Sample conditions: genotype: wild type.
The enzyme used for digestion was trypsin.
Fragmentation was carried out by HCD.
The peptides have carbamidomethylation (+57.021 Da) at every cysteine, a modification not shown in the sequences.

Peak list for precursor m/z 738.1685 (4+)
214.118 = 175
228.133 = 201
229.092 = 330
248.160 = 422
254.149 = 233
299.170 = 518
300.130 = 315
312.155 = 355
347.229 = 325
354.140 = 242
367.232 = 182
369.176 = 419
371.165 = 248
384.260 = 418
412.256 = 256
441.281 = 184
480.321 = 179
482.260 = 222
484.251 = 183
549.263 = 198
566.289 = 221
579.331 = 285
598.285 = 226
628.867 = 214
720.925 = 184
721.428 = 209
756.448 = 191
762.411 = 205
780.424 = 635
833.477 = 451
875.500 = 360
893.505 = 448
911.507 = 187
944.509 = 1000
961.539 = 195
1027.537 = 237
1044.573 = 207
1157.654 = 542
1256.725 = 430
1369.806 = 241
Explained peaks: no ion series assigned
Assignment: not identified